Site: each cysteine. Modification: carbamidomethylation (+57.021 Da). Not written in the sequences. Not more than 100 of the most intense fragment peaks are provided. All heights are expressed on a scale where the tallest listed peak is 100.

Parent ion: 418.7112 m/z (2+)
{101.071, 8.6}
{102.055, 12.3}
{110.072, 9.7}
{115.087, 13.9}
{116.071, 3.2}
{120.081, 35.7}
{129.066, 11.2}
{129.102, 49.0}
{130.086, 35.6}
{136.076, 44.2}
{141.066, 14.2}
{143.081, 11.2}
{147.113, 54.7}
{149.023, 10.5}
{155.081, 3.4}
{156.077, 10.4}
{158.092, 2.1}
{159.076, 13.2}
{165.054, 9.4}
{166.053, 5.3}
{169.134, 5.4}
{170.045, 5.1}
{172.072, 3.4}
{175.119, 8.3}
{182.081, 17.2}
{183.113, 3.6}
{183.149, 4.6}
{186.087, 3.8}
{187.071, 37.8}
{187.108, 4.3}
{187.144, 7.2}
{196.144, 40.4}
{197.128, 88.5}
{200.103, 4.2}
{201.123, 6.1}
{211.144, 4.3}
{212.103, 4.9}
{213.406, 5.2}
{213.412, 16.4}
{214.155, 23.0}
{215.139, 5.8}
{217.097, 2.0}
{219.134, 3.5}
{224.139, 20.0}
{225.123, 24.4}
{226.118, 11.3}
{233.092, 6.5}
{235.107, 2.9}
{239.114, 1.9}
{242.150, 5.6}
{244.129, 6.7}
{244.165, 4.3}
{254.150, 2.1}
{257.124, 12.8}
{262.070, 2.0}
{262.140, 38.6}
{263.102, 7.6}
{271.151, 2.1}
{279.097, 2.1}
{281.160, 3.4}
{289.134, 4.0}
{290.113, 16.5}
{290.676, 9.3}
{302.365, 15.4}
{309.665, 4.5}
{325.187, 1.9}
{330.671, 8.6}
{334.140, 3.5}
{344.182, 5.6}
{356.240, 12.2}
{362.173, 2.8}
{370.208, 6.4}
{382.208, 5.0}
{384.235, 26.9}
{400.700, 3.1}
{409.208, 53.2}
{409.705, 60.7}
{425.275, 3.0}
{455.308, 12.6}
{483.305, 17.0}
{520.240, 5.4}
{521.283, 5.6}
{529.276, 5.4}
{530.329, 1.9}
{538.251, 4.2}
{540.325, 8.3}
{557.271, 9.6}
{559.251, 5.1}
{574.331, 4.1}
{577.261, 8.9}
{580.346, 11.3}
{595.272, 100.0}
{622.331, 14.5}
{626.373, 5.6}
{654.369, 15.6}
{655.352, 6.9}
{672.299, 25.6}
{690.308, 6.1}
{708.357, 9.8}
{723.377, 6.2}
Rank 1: QLGEFDK [99%]
Modifications: none
Matched intensity: 50%
Bonds covered: 6 of 6
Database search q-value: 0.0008
From protein: Coiled coil domain protein (ceg25, A0A378K4X2)
Location: 212-218
Taxon: Legionella pneumophila
Residues whose order the peaks leave open: none
Assignments:
595.272  y5
409.705  parent-H2O++
147.113  y1
409.208  y3
129.102  y1-H2O
262.140  y2
187.071  internal GE
120.081  F immonium
130.086  y1-NH3
672.299  b6-H2O
225.123  b2-NH3
214.155  a2
224.139  b2-H2O
159.076  internal GE-CO
102.055  E immonium
708.357  y6
557.271  b5-H2O
577.261  y5-H2O
101.071  a1
263.102  internal FD
244.129  y2-H2O
690.308  b6
242.150  b2
520.240  y4-H2O
538.251  y4
289.134  y5-H2O++
334.140  internal GEF
281.160  b3-H2O
235.107  internal FD-CO

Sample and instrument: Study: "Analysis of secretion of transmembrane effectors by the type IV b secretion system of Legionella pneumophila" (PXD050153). Sampled organism(s): Legionella pneumophila. The proteins underwent trypsin digestion. The instrument in this experiment was Q Exactive; ions were fragmented by HCD.